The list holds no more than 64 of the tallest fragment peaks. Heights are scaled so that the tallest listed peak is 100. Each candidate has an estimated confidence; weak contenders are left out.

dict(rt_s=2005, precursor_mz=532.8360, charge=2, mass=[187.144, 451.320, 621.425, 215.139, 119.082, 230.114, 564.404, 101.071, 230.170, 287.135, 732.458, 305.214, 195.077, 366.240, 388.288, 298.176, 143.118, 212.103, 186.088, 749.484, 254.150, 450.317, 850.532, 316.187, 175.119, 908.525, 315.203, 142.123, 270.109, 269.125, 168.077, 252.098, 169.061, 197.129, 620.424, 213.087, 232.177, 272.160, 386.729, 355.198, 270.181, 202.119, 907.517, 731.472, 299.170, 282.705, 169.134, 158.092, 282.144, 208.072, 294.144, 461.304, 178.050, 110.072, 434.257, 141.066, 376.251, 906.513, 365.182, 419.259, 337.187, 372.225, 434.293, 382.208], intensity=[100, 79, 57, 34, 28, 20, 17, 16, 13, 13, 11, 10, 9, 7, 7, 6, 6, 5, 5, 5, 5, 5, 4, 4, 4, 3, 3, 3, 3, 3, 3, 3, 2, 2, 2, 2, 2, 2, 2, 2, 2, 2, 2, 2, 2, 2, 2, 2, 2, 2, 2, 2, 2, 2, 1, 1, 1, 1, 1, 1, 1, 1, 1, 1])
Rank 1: TLTQGLK[TMTpro]
Certainty: 98%
Molecular formula: C41[13C]7H86N10[15N]2O14
Calculated mass: 1063.6562 Da
Mass error: +1.2 ppm
Share of listed intensity explained: 73%
Order not fixed by the main ion series: T1-L2
Assignments: 101.071 imm Q, 158.092 internal-QG-28, 186.088 internal-QG, 187.144 a2, 197.129 b2-18, 202.119 internal-TQ-28, 212.103 internal-TQ-18, 215.139 b2, 230.114 internal-TQ, 269.125 internal-TQG-18, 287.135 internal-TQG, 298.176 b3-18, 299.170 internal-QGL, 305.214 tag ion, 316.187 b3, 434.293 y1-17, 451.320 y1, 564.404 y2, 621.425 y3, 731.472 y4-18, 732.458 y4-17, 749.484 y4, 850.532 y5

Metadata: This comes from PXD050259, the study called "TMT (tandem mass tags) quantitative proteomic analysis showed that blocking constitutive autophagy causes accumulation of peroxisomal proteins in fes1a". Source organism: Arabidopsis thaliana. Recorded for this sample: material: seedlings; medium: MS solid medium. The peptides result from digestion with trypsin. MS2 spectra: HCD, acquired on Q Exactive HF.